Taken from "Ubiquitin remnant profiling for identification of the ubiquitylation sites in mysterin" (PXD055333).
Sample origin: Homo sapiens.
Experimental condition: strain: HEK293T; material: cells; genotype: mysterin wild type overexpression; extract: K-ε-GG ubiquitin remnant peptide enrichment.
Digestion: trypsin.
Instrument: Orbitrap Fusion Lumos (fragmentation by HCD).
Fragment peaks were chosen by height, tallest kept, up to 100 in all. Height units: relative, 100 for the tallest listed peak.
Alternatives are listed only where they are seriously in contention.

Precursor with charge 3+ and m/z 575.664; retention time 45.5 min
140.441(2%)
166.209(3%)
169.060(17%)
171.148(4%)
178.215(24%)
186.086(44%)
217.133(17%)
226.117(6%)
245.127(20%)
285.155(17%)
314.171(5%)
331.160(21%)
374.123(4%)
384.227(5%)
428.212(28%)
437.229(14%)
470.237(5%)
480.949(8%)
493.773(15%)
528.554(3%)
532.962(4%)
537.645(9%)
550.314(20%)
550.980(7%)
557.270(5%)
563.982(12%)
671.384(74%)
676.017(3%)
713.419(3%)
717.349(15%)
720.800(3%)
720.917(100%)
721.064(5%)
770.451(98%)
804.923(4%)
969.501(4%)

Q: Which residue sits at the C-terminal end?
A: Arginine, i.e. R.

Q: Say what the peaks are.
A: 717.35: y7, 437.23: y8^2, 493.77: y9^2, 550.31: y10^2, 671.38: y11^2, 720.92: y12^2, 480.95: y12^3, 770.45: y13^2, 186.09: b2, 285.16: b3, 384.23: b4, 969.50: y9-NH3, 169.06: b2-NH3, 470.24: RPSE internal

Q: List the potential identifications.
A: GQVVK[GG]IIRPSETAGR
Confidence: 99%